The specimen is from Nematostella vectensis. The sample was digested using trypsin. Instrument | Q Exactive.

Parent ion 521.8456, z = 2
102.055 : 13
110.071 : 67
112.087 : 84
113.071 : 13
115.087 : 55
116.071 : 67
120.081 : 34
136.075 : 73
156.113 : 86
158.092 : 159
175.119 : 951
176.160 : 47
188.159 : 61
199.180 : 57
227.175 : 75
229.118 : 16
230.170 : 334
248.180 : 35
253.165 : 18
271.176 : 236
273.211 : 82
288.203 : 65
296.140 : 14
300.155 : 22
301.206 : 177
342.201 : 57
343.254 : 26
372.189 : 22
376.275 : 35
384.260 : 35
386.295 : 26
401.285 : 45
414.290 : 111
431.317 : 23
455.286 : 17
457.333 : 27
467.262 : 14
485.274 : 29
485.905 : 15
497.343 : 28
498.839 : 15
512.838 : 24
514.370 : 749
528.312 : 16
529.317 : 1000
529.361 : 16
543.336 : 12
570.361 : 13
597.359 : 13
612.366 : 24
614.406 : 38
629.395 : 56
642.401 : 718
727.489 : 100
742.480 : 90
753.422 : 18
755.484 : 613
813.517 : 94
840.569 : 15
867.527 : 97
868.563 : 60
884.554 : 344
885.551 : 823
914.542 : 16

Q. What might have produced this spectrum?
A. (+229.16)-ALDLLLR - 98%

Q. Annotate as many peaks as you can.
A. 112.087 [imm R-NH3], 158.092 [y1-NH3], 175.119 [y1], 199.180 [internal-LL-CO], 227.175 [internal-LL], 229.118 [internal-LD], 230.170 [intact tag], 271.176 [y2-NH3], 273.211 [a1], 288.203 [y2], 301.206 [b1], 342.201 [internal-LDL], 384.260 [y3-NH3], 386.295 [a2], 401.285 [y3], 414.290 [b2], 455.286 [internal-LDLL], 497.343 [y4-NH3], 512.838 [prec-H2O 2+], 514.370 [y4], 529.317 [b3], 612.366 [y5-NH3], 614.406 [a4], 629.395 [y5], 642.401 [b4], 727.489 [a5], 742.480 [y6], 755.484 [b5], 840.569 [a6], 868.563 [b6]

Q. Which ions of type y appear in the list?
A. y1, y2, y3, y4, y5 and y6.